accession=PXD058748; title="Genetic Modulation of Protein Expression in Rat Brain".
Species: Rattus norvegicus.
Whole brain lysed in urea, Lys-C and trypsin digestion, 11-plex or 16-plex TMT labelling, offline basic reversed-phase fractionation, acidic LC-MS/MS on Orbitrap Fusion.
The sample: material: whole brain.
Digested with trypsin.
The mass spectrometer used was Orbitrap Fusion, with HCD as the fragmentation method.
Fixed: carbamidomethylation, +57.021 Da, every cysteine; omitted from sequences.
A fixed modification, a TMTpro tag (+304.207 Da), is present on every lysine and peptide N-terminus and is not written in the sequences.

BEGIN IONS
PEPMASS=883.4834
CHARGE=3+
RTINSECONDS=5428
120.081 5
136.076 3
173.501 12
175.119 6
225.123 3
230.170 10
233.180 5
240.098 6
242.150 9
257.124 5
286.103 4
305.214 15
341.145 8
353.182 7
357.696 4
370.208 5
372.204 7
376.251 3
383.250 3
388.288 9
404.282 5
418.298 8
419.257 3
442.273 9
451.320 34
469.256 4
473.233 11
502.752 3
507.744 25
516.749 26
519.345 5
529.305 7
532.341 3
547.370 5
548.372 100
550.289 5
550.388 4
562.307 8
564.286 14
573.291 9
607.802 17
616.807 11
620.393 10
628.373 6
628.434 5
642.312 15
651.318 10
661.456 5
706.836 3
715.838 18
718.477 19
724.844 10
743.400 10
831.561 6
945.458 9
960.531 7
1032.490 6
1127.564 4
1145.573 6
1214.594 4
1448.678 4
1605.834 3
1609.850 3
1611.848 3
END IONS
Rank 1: HSVDSDSLSSELQQLGLPK
Match probability: 0.99
Modified residues: only the fixed ones; Molecular formula: C102[13C]14H192N26[15N]4O39; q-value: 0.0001; Protein match: COMM domain containing 4 (Commd4, A0A8I5ZSV2); Position in protein: 152-170; Species: Rattus norvegicus
Matched peaks: 242.150 -> internal-LQ; 257.124 -> internal-QQ; 305.214 -> cleaved tag; 370.208 -> internal-LQQ; 372.204 -> b4++; 442.273 -> b1; 451.320 -> y1; 473.233 -> b6++; 507.744 -> b7-H2O++; 516.749 -> b7++; 529.305 -> b2; 548.372 -> y2; 564.286 -> b8-H2O++; 573.291 -> b8++; 607.802 -> b9-H2O++; 616.807 -> b9++; 628.373 -> b3; 651.318 -> b10-H2O++; 661.456 -> y3; 715.838 -> b11-H2O++; 718.477 -> y4; 724.844 -> b11++; 743.400 -> b4; 831.561 -> y5; 945.458 -> b6; 1032.490 -> b7; 1127.564 -> b8-H2O; 1145.573 -> b8; 1214.594 -> b9-H2O; 1448.678 -> b11